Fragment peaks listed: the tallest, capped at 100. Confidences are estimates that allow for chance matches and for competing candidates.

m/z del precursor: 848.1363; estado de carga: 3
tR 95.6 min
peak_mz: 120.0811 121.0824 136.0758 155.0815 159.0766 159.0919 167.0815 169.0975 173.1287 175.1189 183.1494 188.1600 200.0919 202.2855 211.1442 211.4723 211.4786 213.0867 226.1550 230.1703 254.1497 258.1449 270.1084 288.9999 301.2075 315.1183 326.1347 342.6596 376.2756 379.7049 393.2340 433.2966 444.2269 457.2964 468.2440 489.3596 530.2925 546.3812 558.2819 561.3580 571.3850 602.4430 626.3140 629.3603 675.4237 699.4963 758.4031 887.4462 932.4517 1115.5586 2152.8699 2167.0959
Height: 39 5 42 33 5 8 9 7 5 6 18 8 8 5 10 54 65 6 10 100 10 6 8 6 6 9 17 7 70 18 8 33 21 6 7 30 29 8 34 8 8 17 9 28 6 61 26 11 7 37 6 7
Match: [TMT6plex]-YHVEELDPGVVDNFPLLK[TMT6plex]
Confidence: confident, 99%
Backbone bonds with an ion: 10 of 17
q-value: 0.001
Measured neutral mass: 2541.387 Da
Annotated peaks: intact tag 230.17, y1 376.28, y4 699.50, imm(Y) 136.08, imm(F) 120.08, b7 1115.56, b7++ 558.28, internal-PG 155.08, y2 489.36, b2 530.29, b3 629.36, b4 758.40, b5++ 444.23, internal-PL-CO 183.15, b4++ 379.70, y3 602.44, b5 887.45, internal-PGV 254.15, internal-PL 211.14, b9-H2O++ 626.31, internal-DPG 270.11, b1 393.23, internal-PGVVD 468.24, internal-DP 213.09

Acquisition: Sample: Mus musculus. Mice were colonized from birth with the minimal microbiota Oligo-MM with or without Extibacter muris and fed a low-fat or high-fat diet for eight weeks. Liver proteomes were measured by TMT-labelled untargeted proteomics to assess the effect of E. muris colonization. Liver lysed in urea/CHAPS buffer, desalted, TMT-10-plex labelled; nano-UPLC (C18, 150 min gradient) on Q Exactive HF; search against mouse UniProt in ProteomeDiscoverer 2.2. Sample conditions: material: liver. Enzyme: trypsin. Instrument used: Q Exactive HF.